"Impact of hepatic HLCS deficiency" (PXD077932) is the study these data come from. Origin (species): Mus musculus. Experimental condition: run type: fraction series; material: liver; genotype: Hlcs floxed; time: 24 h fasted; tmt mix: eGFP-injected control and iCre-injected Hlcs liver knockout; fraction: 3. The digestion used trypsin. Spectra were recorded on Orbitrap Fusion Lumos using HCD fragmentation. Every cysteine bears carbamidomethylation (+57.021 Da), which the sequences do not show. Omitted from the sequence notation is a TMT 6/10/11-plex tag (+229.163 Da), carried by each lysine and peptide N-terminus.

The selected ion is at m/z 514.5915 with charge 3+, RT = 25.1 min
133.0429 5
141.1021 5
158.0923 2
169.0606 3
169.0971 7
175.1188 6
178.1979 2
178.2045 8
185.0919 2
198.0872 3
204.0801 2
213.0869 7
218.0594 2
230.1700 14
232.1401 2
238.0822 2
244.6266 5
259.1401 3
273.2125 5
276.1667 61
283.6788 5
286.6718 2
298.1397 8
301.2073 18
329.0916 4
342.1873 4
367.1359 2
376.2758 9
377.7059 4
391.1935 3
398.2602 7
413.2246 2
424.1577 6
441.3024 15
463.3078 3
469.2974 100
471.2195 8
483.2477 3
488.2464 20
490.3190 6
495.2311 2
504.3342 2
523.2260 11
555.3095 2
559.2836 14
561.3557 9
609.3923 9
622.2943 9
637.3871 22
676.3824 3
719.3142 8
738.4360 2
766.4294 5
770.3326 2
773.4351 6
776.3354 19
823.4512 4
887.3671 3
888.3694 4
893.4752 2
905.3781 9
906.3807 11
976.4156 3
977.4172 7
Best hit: APAPAEGCAPDTR
Confidence in the match: very high
Also possible: nothing close
Elemental formula: C61[13C]4H105N18[15N]O22S; Calculated monoisotopic mass: 1540.7507 Da; Intensity explained: 76%; Cleavages seen: 12 of 12; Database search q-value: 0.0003; Protein match: E3 ubiquitin-protein ligase RNF149 (Rnf149, Q3U2C5); Organism: Mus musculus; Residues whose order the peaks leave open: none
Annotation:
imm. C(cam) 133.0429
int(PA-CO) 141.1021
y1-NH3 158.0923
int(PA) 169.0971
y1 175.1188
int(PD-CO) 185.0919
int(PD) 213.0869
int(GC) 218.0594
tag ion 230.1700
y4++ 244.6266
y2-NH3 259.1401
a1 273.2125
y2 276.1667
int(PAE) 298.1397
b1 301.2073
y3 391.1935
b2 398.2602
a3 441.3024
b3 469.2974
y4-NH3 471.2195
y4 488.2464
y5 559.2836
a5 609.3923
b5 637.3871
y6 719.3142
a6 738.4360
b6 766.4294
y7 776.3354
b7 823.4512
y8-H2O 887.3671
y8 905.3781
y8 M+1 906.3807
y9 976.4156